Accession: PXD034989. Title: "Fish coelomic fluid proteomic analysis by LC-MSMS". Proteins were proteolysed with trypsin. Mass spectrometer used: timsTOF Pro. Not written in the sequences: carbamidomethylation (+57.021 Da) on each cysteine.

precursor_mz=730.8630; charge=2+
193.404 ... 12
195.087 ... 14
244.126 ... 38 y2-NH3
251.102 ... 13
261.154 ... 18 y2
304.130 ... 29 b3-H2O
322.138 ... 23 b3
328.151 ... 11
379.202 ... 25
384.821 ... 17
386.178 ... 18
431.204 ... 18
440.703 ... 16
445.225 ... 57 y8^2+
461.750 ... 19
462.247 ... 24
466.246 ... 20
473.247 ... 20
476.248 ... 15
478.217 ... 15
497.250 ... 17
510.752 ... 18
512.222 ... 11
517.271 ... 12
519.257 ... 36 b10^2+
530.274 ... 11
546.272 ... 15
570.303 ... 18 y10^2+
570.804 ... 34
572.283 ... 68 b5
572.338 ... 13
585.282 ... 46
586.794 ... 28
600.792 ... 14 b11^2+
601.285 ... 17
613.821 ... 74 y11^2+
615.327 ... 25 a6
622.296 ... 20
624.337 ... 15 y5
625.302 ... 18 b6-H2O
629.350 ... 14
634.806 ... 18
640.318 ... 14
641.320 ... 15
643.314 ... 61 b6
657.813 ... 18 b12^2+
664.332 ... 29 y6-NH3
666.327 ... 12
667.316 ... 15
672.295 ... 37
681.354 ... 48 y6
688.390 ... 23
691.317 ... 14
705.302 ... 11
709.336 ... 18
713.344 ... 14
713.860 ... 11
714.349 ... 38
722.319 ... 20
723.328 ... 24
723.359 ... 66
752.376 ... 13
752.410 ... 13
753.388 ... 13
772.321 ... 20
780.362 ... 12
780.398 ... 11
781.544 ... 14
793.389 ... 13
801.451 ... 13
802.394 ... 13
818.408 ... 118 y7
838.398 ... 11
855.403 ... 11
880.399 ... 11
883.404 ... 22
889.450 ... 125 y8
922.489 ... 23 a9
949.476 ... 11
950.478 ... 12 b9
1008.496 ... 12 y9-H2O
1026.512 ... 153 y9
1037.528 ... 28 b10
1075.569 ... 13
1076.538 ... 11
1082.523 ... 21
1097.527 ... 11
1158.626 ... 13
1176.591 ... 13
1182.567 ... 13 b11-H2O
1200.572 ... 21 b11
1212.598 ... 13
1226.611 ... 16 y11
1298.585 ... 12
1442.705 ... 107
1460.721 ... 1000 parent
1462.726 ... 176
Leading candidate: AYSIHAHGLSYNK 99%
PTMs: none
Formula: C66H97N19O19
Calculated monoisotopic mass: 1459.7208 Da
Matched intensity: 59%
Order taken from the database: A1-Y2